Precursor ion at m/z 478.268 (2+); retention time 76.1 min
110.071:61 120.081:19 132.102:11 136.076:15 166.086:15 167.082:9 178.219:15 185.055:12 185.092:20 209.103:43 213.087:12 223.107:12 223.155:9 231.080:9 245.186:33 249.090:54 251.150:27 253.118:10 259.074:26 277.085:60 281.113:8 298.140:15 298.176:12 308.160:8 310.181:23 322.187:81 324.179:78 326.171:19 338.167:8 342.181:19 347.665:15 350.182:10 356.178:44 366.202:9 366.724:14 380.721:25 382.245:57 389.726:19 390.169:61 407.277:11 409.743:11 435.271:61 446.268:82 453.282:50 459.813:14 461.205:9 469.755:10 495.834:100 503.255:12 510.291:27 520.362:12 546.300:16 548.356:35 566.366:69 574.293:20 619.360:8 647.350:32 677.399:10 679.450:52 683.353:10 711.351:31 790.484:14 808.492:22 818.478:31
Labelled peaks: 110.071 [immonium H], 132.102 [y1], 213.087 [b2-CH4SO], 245.186 [y2], 249.090 [a2], 259.074 [b2-H2O], 277.085 [b2], 322.187 [int LAH], 326.171 [b3-CH4SO], 356.178 [b6^2], 382.245 [y3], 390.169 [b3], 435.271 [y4-H2O], 446.268 [p-CH4SO^2], 453.282 [y4], 469.755 [p-NH3^2], 503.255 [b4], 510.291 [b5-CH4SO], 546.300 [a5], 566.366 [y5], 574.293 [b5], 647.350 [b6-CH4SO], 679.450 [y6], 683.353 [a6], 711.351 [b6], 790.484 [y7-H2O], 808.492 [y7]
Putative peptide: M(ox)ELLAHLL (0.99)
Modified residues: oxidation on M1
Intensity explained: 59%
Organism: Homo sapiens

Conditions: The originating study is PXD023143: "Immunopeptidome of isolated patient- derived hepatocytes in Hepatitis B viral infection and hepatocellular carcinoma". Sample: Homo sapiens. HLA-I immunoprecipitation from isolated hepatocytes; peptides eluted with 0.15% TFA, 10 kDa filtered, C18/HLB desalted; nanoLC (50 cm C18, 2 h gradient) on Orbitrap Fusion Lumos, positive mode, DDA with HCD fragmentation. Sample conditions: extract: HLA-I bound peptides (immunoprecipitation). The samples were not digested with a protease. For these measurements the instrument was Orbitrap Fusion Lumos and fragmentation was done by HCD.